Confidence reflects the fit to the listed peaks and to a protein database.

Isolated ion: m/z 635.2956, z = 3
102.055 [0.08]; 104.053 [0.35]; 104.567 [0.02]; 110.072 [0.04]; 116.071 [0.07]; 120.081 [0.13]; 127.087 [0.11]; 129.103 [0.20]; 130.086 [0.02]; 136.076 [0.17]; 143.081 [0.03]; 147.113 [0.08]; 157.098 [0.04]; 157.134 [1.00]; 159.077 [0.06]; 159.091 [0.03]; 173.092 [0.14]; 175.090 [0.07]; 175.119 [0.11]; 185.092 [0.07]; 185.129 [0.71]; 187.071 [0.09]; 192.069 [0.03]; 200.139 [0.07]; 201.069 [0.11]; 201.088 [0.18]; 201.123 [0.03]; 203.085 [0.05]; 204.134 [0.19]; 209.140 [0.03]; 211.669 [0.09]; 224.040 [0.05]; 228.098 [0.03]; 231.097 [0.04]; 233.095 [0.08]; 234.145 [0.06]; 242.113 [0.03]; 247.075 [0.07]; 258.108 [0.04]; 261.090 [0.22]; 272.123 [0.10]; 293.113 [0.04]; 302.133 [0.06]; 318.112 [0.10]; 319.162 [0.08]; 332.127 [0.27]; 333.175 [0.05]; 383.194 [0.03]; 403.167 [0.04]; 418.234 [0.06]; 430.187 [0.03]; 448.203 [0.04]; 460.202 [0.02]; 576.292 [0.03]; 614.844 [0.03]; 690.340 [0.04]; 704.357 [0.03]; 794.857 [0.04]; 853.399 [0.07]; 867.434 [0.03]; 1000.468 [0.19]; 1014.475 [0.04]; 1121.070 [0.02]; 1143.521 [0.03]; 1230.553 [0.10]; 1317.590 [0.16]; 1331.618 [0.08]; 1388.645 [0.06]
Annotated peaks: no ion series assigned
Top candidate: no confident match
Neutral mass: 1902.865 Da

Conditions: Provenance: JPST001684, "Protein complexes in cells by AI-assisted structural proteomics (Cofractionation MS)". The sample was obtained from Bacillus subtilis subsp. subtilis str. 168. Peptides were generated by digestion with trypsin. Mass spectrometer: Q Exactive.